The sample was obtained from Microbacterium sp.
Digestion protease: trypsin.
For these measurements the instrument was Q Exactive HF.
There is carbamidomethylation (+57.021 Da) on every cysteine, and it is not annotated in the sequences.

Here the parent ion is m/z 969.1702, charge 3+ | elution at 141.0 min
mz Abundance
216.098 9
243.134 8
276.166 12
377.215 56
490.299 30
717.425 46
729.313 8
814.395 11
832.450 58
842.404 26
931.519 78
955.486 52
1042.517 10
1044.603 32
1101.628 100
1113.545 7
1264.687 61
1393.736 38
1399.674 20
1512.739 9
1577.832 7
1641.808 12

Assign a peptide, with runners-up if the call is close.
  DIDRDNILSASQALEYGIVDQVLTTR, probability 0.99

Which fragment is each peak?
216.098 (int(SQ)), 243.134 (int(LE)), 276.166 (y2), 377.215 (y3), 490.299 (y4), 717.425 (y6), 729.313 (b6), 832.450 (y7), 842.404 (b7), 931.519 (y8), 955.486 (b8), 1042.517 (b9), 1044.603 (y9), 1101.628 (y10), 1113.545 (b10), 1264.687 (y11), 1393.736 (y12), 1399.674 (b13), 1512.739 (b14), 1577.832 (y14), 1641.808 (b15)

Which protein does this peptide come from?
ATP-dependent Clp protease proteolytic subunit (NMQ05_07520, A0ACD4BAA0, Microbacterium maritypicum), residues 185 to 210; number of other genes with the same peptide: 1.

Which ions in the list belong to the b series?
b6, b7, b8, b9, b10, b13, b14 and b15.

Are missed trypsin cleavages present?
The chain stayed uncut after R4, which makes 1.